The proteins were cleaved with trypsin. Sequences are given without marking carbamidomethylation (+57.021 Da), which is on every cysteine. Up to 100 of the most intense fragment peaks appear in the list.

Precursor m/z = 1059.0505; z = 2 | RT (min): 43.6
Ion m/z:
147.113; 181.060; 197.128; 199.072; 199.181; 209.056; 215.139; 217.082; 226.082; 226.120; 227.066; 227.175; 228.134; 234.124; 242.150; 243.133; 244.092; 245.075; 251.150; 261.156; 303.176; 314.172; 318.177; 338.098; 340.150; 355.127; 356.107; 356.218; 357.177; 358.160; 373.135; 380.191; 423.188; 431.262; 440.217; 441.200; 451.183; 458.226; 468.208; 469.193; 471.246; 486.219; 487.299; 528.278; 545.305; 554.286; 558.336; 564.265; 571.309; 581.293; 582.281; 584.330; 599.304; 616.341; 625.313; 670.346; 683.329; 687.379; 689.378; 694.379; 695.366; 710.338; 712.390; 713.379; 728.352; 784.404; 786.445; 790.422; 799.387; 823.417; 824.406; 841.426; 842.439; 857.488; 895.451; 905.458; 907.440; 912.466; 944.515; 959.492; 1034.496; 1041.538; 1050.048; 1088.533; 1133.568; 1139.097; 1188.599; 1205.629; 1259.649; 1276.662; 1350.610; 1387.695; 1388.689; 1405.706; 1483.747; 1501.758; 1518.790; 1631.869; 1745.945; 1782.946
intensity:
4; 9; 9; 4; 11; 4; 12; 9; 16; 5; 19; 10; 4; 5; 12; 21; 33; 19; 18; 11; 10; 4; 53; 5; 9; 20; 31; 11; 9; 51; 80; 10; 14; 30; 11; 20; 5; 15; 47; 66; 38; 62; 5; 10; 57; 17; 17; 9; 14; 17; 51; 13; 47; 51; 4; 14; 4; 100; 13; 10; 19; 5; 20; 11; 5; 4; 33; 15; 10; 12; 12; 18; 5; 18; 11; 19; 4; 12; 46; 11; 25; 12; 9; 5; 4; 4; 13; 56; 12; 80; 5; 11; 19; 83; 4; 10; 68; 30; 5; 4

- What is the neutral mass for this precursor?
  Result 2116.086 Da; calc: (m/z − 1.00728) × 2.

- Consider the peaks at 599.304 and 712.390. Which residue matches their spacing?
  The gap amounts to 113.086; the matching residue is leucine or isoleucine (L/I) at residue mass 113.084.

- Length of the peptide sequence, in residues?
  Residues: 20.

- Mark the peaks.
  147.11 y1 +K, 261.16 y2 +N, 318.18 y3 +G, 431.26 y4 +I, 545.31 y5 +N, 616.34 y6 +A, 687.38 y7 +A, 786.45 y8 +V, 857.49 y9 +A, 944.52 y10 +S, 1205.63 y12 +FN, 1276.66 y13 +A, 1405.71 y14 +E, 1518.79 y15 +L, 1631.87 y16 +L, 244.09 b2 +QD, 373.14 b3 +E, 486.22 b4 +L, 599.30 b5 +L, 712.39 b6 +L, 841.43 b7 +E, 912.47 b8 +A, 1501.76 b14, 528.28 y5-NH3, 670.35 y7-NH3, 1188.60 y12-NH3, 1387.70 y14-H2O, 1388.69 y14-NH3, 226.08 b2-H2O, 227.07 b2-NH3, 355.13 b3-H2O, 356.11 b3-NH3, 468.21 b4-H2O, 469.19 b4-NH3, 581.29 b5-H2O, 582.28 b5-NH3, 694.38 b6-H2O, 695.37 b6-NH3, 823.42 b7-H2O, 824.41 b7-NH3, 1483.75 b14-H2O, 458.23 a4, 571.31 a5, 1050.05 precursor-H2O^2, 199.18 LL-CO internal, 215.14 EL-CO internal, 217.08 DE-CO internal, 227.18 LL internal, 228.13 NI internal, 242.15 AVA internal, 243.13 EL internal, 245.08 DE internal, 314.17 LEA internal, 340.15 DEL-H2O internal, 356.22 ELL internal, 358.16 DEL internal, 471.25 DELL internal

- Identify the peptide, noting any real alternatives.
  QDELLLEAFNSAVAANIGNK
Chance of being right: 99%

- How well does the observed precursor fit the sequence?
  m/z (calc) = 1059.0473; error = +3.0 ppm.

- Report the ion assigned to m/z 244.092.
  Ion b2 is the peak at m/z 244.092: the first 2 residues (QD), charge 1+.

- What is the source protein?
  Outer membrane protein (DB721_04045, A0A7Z6SRY1, Helicobacter pylori), residues 241 to 260 (other genes whose proteins hold it: 32).

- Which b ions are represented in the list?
  b2, b3, b4, b5, b6, b7, b8 and b14.